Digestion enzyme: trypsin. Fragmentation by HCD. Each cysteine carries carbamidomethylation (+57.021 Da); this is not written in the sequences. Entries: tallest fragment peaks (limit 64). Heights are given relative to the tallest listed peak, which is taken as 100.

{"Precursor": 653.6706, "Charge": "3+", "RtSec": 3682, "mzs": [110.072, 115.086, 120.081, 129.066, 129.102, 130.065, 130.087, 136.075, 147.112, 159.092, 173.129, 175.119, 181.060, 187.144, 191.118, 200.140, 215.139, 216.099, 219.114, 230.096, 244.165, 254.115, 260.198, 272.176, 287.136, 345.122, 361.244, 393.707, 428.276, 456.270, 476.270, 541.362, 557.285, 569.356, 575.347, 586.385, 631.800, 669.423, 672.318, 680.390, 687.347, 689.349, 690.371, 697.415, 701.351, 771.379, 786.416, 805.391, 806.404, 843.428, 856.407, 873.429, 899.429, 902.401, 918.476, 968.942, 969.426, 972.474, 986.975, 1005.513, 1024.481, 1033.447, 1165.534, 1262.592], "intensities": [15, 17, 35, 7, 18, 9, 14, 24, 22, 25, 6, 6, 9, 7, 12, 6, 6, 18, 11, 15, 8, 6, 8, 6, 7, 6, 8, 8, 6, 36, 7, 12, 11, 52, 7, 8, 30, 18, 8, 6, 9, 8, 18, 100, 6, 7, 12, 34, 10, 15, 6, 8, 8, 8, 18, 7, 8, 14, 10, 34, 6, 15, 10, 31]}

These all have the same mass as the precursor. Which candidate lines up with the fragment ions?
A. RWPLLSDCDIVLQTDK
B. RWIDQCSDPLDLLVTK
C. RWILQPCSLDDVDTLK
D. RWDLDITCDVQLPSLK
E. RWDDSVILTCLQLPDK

Final answer: C, RWILQPCSLDDVDTLK. Count of matched b and y ions: 1 for A, 2 for B, 15 for C, 2 for D and 1 for E.

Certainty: very high
Explained peaks:
  697.415 b5
  569.356 b4
  456.270 b3
  805.391 y7
  1005.513 y9
  1262.592 y11
  631.800 y11^2
  159.092 W immonium
  147.112 y1
  129.102 y1-H2O
  918.476 y8
  669.423 a5
  690.371 y6
  130.087 y1-NH3
  541.362 a4
  1165.534 y10
  260.198 y2
  361.244 y3
  187.144 internal TL-CO
  476.270 y4
  575.347 y5
  428.276 a3
  680.390 b5-NH3
  215.139 internal TL
  345.122 internal PCS